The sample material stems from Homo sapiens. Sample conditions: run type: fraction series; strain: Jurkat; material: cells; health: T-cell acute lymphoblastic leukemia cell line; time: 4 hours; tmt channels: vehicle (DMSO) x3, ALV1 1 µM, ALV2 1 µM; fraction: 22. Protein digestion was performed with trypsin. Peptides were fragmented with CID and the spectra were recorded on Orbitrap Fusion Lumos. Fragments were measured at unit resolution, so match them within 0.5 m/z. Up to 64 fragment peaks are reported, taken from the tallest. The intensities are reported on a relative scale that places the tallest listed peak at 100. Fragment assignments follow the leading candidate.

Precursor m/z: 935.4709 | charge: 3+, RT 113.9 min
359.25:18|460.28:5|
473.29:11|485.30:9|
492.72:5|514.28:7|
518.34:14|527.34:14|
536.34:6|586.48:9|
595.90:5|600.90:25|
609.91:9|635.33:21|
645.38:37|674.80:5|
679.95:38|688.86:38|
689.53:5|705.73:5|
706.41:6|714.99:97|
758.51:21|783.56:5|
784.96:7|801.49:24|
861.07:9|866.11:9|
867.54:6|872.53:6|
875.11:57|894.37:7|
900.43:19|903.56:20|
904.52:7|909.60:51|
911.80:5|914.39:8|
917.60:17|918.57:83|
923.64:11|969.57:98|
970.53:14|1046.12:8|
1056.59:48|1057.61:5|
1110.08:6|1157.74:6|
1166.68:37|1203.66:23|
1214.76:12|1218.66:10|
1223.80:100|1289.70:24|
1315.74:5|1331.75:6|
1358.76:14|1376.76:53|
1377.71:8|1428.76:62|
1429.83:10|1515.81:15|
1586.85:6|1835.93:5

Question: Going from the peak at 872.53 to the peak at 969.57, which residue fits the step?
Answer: Gap: 97.04 | Match: proline (P) | Residue mass: 97.05

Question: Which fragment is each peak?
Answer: 359.25 y3, 473.29 y4, 586.48 y5, 872.53 y8, 969.57 y9, 485.30 y9++, 1056.59 y10, 1203.66 y11, 1331.75 y12, 1428.76 y13, 714.99 y13++, 1515.81 y14, 758.51 y14++, 1586.85 y15, 867.54 y16++, 514.28 b2, 783.56 b5, 492.72 b7++, 536.34 b8++, 1218.66 b9, 609.91 b9++, 1289.70 b10, 645.38 b10++, 1376.76 b11, 688.86 b11++, 801.49 b13++, 875.11 b14++, 1835.93 b15, 918.57 b15++, 1046.12 b18++, 1110.08 b19++, 1166.68 b20++, 1223.80 b21++, 1315.74 b23++, 784.96 y15-H2O++, 527.34 b8-H2O++, 600.90 b9-H2O++, 1358.76 b11-H2O, 866.11 b14-H2O++, 909.60 b15-H2O++, 1157.74 b20-H2O++, 1214.76 b21-H2O++, 970.53 y9 isotope, 1057.61 y10 isotope, 1377.71 b11 isotope, 1429.83 y13 isotope

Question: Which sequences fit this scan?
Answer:
1) [+229.1629]-HFPTANSSFASPQFSPGTQLNPSR (0.99)

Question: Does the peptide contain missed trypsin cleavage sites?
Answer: No missed sites.

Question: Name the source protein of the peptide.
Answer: USP6 N-terminal-like protein (USP6NL, Q92738), residues 645 to 668.

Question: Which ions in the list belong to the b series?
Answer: b2, b5, b7, b8, b9, b10, b11, b13, b14, b15, b18, b19, b20, b21 and b23.